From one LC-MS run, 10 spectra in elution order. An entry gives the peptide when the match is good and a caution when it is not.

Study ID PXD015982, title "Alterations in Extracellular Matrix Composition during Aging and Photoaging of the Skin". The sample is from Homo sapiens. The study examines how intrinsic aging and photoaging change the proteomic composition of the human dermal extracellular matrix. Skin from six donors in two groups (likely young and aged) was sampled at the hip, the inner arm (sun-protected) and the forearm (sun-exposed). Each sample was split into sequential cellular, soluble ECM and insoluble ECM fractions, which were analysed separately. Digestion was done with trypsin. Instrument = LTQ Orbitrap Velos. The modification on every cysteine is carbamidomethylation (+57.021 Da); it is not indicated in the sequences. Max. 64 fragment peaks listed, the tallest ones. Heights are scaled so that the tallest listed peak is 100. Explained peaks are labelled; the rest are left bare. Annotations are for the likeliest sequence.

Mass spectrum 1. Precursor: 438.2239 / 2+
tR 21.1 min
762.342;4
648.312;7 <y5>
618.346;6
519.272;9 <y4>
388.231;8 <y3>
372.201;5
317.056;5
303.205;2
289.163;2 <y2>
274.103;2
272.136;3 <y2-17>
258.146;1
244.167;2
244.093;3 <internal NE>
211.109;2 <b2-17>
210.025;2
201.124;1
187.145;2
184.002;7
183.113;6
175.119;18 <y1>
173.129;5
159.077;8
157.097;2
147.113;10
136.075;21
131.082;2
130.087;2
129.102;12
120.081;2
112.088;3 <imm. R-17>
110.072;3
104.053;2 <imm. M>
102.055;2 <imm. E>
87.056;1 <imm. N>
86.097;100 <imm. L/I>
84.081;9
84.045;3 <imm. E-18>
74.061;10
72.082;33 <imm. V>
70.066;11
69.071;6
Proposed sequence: INEMVNR
Probability: 99%
Error: +0.2 ppm; Intensity explained: 57%; Species: Homo sapiens; Observed mass: 874.433 Da

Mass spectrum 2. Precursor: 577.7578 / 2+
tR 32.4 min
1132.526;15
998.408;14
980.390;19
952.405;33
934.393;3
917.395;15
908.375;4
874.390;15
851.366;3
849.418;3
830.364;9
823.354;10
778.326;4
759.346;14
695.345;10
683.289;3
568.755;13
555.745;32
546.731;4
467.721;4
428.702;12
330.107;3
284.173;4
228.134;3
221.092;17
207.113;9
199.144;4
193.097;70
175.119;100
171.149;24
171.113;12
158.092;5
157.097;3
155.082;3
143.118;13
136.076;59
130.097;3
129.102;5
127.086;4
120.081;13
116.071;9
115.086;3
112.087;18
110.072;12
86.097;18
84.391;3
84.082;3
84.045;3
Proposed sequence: no peptide assigned
Observed mass: 1153.501 Da

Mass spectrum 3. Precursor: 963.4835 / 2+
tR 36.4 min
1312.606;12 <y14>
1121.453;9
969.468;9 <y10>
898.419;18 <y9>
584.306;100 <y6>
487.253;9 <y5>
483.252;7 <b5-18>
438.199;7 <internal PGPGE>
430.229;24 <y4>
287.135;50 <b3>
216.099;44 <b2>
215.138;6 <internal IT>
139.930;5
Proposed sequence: TNAITLGSAQAGQEPGPGEK
Probability: 90%
Error: +1.8 ppm; Intensity explained: 95%; Species: Homo sapiens; Observed mass: 1924.952 Da

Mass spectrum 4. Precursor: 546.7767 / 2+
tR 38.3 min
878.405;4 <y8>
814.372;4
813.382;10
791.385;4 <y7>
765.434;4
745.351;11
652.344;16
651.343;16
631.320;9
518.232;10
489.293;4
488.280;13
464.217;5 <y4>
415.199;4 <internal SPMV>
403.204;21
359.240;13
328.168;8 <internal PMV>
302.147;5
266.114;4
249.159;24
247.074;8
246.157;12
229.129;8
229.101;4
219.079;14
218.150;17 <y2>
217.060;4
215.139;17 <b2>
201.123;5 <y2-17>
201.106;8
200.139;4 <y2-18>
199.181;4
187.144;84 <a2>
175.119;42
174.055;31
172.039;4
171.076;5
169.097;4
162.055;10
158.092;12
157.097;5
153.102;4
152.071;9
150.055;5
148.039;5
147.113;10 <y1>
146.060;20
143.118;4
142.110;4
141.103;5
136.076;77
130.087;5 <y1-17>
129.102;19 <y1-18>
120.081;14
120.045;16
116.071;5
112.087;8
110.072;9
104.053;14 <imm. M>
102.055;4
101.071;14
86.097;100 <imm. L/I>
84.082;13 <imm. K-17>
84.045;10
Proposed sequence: TISPMVMDAK
Probability: 99%
Error: +3.1 ppm; Intensity explained: 36%; Species: Homo sapiens; Observed mass: 1091.539 Da

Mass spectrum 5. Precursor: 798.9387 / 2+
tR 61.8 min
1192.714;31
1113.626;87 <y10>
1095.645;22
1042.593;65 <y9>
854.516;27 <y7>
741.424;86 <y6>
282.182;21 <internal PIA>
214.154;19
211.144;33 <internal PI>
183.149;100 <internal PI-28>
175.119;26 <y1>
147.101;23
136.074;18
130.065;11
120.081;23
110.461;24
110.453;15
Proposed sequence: WSPIASTLPELVQR
Probability: 90%
Error: -2.7 ppm; Intensity explained: 71%; Species: Homo sapiens; Observed mass: 1595.863 Da

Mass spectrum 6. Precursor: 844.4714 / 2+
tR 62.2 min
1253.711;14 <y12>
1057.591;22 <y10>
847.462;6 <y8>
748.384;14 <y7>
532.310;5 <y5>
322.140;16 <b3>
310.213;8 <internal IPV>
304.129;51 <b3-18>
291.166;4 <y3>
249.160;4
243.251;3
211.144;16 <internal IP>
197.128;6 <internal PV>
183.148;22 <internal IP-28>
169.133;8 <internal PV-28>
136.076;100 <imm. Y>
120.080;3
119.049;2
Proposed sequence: GTYIPVPIVSELQSGK
Probability: 90%
Error: +5.3 ppm; Intensity explained: 96%; Species: Homo sapiens; Observed mass: 1686.928 Da

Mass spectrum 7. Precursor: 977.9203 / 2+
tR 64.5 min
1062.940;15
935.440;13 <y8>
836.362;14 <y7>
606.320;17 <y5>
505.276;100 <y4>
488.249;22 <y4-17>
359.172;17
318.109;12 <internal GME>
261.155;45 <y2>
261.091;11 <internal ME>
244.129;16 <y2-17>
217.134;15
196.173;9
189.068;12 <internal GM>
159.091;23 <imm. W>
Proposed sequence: AGMEGDWSWVDDTPFNK
Probability: 90%
Error: +2.9 ppm; Intensity explained: 83%; Species: Homo sapiens; Observed mass: 1953.826 Da

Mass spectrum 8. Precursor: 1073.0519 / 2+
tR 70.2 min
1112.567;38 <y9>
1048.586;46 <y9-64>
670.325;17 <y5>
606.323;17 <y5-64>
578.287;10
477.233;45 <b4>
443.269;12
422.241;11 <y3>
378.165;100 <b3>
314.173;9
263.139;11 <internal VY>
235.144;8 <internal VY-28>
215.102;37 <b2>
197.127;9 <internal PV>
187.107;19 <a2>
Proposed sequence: DVYVVTDQIPVFVTM[+15.9949]FQK
Probability: 90%
Error: +1.3 ppm; Intensity explained: 92%; Species: Homo sapiens; Observed mass: 2144.089 Da

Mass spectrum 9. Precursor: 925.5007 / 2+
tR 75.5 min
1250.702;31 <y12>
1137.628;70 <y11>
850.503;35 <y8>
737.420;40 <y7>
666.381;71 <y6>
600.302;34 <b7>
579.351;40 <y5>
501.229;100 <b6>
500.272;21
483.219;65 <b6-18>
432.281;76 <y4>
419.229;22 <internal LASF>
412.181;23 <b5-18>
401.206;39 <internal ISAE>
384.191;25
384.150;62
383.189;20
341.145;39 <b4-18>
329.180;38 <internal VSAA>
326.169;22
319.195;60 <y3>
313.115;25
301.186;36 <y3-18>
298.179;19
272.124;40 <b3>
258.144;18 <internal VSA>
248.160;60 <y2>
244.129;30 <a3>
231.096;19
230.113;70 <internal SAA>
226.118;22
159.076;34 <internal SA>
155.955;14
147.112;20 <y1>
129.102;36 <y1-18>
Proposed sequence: DGVSAAVISAELASFLATK
Probability: 99%
Error: +1.9 ppm; Intensity explained: 82%; Species: Homo sapiens; Observed mass: 1848.987 Da

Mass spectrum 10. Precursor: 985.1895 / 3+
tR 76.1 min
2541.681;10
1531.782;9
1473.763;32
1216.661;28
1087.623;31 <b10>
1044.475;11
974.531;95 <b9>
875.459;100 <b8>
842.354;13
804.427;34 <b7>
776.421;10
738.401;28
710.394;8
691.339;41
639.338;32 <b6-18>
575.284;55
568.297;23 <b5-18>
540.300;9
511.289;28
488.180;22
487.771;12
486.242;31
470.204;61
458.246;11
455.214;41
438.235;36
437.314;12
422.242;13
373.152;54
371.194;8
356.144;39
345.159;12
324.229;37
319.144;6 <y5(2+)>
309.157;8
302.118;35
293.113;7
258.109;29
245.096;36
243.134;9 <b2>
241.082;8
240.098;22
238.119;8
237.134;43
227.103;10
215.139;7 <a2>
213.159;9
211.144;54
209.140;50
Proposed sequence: EITLEAFAVIVTQM[+15.9949]LALSLGISYDDPK
Probability: 60%
Other possibilities: something else (40%)
Observed mass: 2952.547 Da